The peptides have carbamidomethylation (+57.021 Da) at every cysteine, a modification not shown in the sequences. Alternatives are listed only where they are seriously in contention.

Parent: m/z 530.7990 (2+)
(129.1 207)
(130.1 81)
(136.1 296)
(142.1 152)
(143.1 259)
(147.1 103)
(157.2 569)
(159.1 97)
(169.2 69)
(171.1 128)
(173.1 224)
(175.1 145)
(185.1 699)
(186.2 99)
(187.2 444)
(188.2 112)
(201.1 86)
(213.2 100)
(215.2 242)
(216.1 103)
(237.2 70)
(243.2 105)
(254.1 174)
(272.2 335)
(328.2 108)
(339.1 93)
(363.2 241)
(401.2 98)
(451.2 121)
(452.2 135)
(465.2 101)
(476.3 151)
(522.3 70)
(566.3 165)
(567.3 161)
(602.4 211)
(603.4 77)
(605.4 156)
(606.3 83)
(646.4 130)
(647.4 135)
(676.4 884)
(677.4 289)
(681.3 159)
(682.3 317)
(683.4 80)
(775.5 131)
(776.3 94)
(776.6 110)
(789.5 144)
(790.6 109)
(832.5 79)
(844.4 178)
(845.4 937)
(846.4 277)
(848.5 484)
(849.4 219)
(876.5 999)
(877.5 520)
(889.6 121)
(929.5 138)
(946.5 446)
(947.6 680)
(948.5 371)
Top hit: IASIAELSEK
Estimated confidence: 99%
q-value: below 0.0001
Protein's organism: Nitrosopumilus maritimus
Neutral mass: 1059.583 Da
Residues the ladder does not order: S8-E9
What each peak is:
m/z 876.5: y8
m/z 676.4: y6
m/z 185.1: b2
m/z 947.6: y9
m/z 157.2: a2
m/z 877.5: y8 M+1
m/z 948.5: y9 M+1
m/z 272.2: b3
m/z 677.4: y6 M+1
m/z 363.2: y3
m/z 129.1: y1-H2O
m/z 254.1: b3-H2O
m/z 605.4: y5
m/z 476.3: y4
m/z 789.5: y7
m/z 929.5: y9-H2O
m/z 147.1: y1
m/z 606.3: y5 M+1

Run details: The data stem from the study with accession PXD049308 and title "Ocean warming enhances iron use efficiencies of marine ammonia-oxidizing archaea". Sample species: Nitrosopumilus maritimus SCM1. Mid-exponential cells; proteins extracted by modified bead-beating method, trypsin digested; LC-MS/MS on Dionex nanoLC coupled to Thermo Orbitrap Fusion. Experimental condition: strain: SCM1; material: whole cells; medium: trace metal clean medium with 1 mM ammonia. Cleavage enzyme: trypsin. MS used: Orbitrap Fusion. The fragment scans are low resolution (about ±0.5 m/z).